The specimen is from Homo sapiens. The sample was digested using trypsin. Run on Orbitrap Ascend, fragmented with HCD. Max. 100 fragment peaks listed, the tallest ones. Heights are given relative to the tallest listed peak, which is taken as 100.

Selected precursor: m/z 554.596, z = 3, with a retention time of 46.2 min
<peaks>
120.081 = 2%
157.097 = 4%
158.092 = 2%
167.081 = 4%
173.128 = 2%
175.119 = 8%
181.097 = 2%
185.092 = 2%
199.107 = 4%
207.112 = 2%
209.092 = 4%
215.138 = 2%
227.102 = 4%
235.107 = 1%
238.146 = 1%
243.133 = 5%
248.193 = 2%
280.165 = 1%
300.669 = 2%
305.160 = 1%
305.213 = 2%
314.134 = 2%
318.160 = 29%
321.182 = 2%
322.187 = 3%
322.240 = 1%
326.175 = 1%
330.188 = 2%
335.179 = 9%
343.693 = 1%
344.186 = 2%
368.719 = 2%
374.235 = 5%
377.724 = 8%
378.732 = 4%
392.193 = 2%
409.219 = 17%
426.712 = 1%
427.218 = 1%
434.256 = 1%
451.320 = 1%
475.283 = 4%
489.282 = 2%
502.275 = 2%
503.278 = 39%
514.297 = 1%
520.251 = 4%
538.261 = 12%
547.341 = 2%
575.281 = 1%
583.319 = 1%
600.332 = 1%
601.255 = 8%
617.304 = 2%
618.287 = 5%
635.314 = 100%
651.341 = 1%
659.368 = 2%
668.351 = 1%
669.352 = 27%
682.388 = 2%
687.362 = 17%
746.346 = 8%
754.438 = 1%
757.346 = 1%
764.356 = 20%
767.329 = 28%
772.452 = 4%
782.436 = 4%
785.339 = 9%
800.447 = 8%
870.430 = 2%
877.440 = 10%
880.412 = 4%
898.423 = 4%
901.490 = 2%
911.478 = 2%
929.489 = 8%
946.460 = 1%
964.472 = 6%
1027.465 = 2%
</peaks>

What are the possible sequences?
1. [TMTpro]-S[Phospho]EPSLEPESFR | confident

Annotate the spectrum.
y1 = 175.12, y2 = 322.19, y3 = 409.22, y4 = 538.26, y5 = 635.31, y5++ = 318.16, y6 = 764.36, y7 = 877.44, y8 = 964.47, b2 = 601.26, b4 = 785.34, b5 = 898.42, b6 = 1027.47, y1-NH3 = 158.09, y2-NH3 = 305.16, y3-NH3 = 392.19, y4-H2O = 520.25, y5-H2O = 617.30, y5-NH3 = 618.29, y6-H2O = 746.35, y8-H2O = 946.46, b2-H3PO4 = 503.28, b3-H3PO4 = 600.33, b4-H3PO4 = 687.36, b4-H2O = 767.33, b5-H3PO4 = 800.45, b5-H2O = 880.41, b6-H3PO4 = 929.49, a4 = 757.35, a5 = 870.43, internal PS-CO = 157.10, internal PS-H2O = 167.08, internal PS = 185.09, internal EP-CO = 199.11, internal SF-CO = 207.11, internal EP-H2O = 209.09, internal LE-CO = 215.14, internal EP = 227.10, internal SF = 235.11, internal LE = 243.13, internal EPS = 314.13, internal EPSL = 427.22, Imm-F = 120.08, tag ion = 305.21